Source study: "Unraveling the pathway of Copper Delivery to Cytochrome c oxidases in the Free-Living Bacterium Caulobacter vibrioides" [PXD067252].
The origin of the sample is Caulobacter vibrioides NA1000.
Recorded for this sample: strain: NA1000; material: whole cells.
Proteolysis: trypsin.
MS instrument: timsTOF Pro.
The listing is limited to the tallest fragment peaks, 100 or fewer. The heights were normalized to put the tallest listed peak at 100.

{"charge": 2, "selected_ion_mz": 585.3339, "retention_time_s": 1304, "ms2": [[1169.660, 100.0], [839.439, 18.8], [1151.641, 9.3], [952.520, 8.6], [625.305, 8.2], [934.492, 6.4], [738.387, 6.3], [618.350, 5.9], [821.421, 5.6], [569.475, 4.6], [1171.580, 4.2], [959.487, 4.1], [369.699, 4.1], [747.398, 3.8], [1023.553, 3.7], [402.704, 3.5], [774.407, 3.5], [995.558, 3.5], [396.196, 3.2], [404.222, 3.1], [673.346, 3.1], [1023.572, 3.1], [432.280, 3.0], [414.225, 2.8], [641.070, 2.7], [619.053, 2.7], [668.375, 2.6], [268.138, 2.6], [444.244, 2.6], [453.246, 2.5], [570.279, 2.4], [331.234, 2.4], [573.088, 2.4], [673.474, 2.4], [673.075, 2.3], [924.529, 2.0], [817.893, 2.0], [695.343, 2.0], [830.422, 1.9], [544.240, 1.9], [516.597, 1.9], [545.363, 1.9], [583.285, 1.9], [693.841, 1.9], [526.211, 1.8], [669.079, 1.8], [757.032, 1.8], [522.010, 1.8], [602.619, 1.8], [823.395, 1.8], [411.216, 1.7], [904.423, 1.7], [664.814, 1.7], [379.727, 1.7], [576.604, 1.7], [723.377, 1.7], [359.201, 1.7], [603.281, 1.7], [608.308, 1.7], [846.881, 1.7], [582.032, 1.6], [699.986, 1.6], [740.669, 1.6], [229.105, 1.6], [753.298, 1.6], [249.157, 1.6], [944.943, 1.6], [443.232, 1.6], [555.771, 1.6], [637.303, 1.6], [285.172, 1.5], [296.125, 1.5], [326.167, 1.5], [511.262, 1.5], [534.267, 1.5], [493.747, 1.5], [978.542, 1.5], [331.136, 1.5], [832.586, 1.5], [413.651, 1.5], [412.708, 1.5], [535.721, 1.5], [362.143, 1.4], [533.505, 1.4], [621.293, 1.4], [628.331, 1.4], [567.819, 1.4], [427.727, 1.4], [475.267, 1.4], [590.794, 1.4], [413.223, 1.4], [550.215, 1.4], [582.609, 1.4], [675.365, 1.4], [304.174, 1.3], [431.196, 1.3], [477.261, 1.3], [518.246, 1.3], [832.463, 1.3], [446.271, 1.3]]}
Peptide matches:
  QRQPDITLAK - almost certain
Mods: none
Precursor error: -2.7 ppm
Matched intensity: 50%
Bond coverage: 6 of 9
Species: Caulobacter vibrioides
Fragment assignments: 331.234: y3 | 432.280: y4 | 545.363: y5 | 413.223: b3 | 625.305: b5 | 738.387: b6 | 369.699: b6^2 | 839.439: b7 | 952.520: b8 | 1023.553: b9 | 268.138: b2-NH3 | 396.196: b3-NH3 | 821.421: b7-H2O | 411.216: b7-H2O^2 | 924.529: a8 | 995.558: a9 | 1169.660: prec